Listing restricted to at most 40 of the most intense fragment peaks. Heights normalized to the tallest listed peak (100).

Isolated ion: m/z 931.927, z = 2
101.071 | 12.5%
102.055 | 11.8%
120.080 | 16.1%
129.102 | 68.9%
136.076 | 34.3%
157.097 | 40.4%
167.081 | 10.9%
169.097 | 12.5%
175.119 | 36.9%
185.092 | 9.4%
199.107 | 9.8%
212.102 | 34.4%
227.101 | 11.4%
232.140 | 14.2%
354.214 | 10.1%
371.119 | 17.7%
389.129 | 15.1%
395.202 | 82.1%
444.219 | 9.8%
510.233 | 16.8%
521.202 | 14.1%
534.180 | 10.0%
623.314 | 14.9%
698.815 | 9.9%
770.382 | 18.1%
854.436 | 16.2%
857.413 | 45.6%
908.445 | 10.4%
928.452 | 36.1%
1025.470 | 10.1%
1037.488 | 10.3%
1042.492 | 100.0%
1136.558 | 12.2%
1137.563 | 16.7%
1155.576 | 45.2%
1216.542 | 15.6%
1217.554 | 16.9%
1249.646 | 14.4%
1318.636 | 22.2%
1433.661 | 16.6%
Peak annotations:
175.12	y1 +R
395.20	y3 +GY
510.23	y4 +D
623.31	y5 +L
770.38	y6 +F
857.41	y7 +S
928.45	y8 +A
1042.49	y9 +N
1155.58	y10 +I
1318.64	y11 +Y
1433.66	y12 +D
157.10	b2 +GV
1025.47	y9-17
1137.56	y10-18
129.10	a2
389.13	int EGSD
102.06	Imm-E
120.08	Imm-F
136.08	Imm-Y
Top hit: GVEGSDYINASFLDGYR (90%); or GVEGSDYINASFIDGYR (5%)
The I/L forms fit the peaks equally well.
PTMs: none
Formula: C82H119N21O29
Calculated monoisotopic mass: 1861.8483 Da
Cleavages seen: 12 of 16

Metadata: The sample material stems from Homo sapiens. Sample conditions: run type: fraction series; strain: HCCLM3; material: cells; health: hepatocellular carcinoma; method: Q Exactive, data-dependent LC-MS/MS. Fragmentation used: HCD.